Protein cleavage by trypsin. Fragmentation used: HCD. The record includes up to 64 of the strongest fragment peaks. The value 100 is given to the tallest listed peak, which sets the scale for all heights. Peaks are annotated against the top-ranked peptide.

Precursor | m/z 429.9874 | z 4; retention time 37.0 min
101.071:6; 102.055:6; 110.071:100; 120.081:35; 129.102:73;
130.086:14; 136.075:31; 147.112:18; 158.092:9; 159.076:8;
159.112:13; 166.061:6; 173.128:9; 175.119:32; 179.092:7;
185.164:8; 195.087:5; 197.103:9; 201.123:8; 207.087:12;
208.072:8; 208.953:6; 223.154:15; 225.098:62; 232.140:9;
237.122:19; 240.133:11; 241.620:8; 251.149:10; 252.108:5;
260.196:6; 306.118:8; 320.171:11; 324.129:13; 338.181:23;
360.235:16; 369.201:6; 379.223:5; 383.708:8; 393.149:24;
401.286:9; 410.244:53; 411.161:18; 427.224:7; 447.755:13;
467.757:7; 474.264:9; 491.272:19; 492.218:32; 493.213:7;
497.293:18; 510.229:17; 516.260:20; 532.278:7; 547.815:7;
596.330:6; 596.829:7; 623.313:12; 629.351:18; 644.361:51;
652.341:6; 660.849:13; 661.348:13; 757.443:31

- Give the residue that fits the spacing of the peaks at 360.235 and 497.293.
  A residue mass of 137.059, that of histidine (H), matches the observed gap of 137.058.

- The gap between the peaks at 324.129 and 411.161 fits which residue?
  It works out to 87.032, which fits serine (S) (residue mass 87.032).

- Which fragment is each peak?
  y1 +K 147.112 | y3 +GR 360.235 | y4 +H 497.293 | y5 +F 644.361 | y6 +I 757.443 | y6²⁺ 379.223 | y7²⁺ +H 447.755 | y8²⁺ +S 491.272 | y9²⁺ +L 547.815 | b3 +DAH 324.129 | b4 +S 411.161 | b5 +V 510.229 | b6 +L 623.313 | y1-H2O 129.102 | y1-NH3 130.086 | b3-H2O 306.118 | b4-H2O 393.149 | b5-H2O 492.218 | a2 159.076 | internal LS-CO 173.128 | internal HG 195.087 | internal HS-CO 197.103 | internal LS 201.123 | internal HS-H2O 207.087 | internal HI-CO 223.154 | internal HS 225.098 | internal HI 251.149 | internal LSH-H2O 320.171 | internal LSH 338.181 | immonium H 110.071 | immonium F 120.081

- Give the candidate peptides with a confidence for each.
  DAHSVLLSHIFHGRK
Est. probability: 0.99

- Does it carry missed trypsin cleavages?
  1 missed: after R14.

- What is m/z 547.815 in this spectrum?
  Peak m/z 547.815 -> y9²⁺: the last 9 residues (LSHIFHGRK), charge 2+.

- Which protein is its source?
  GDH/6PGL endoplasmic bifunctional protein (H6PD, O95479), residues 456 to 470.